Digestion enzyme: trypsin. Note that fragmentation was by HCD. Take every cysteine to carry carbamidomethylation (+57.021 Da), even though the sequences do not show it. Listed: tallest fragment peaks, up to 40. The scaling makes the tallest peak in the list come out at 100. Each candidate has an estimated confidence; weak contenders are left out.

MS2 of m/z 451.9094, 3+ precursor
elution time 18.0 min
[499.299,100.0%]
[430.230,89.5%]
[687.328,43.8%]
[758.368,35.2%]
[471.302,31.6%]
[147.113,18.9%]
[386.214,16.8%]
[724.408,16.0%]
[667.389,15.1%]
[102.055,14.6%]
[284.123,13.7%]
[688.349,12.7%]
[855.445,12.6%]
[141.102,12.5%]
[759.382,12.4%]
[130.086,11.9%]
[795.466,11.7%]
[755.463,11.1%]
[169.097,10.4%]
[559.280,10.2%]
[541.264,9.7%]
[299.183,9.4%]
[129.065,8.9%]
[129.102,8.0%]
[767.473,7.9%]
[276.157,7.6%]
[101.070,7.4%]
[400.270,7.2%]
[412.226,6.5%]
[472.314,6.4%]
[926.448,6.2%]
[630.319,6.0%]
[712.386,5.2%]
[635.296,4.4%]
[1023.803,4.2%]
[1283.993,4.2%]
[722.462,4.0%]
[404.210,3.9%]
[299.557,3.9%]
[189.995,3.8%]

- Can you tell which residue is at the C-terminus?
  The residue is lysine (K).

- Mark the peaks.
  147.113: y1+
276.157: y2+
430.230: y4+
687.328: y7+
758.368: y8+
299.183: b3+
386.214: b4+
499.299: b5+
667.389: b7+
724.408: b8+
129.102: y1-H2O+
130.086: y1-NH3+
541.264: y5-H2O+
471.302: a5+
101.070: internal AG-CO
129.065: internal AG
141.102: internal PA-CO
169.097: internal PA
284.123: internal EPG
102.055: Imm-E

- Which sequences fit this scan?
  AARSIPAGAEPGEK
Assignment confidence: confident, 99%

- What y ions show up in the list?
  y1, y2, y4, y7 and y8.

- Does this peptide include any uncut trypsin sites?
  The peptide has 1, after R3.

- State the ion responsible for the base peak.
  That's b5+ at m/z 499.299, in other words the first 5 residues (AARSI), charge 1+.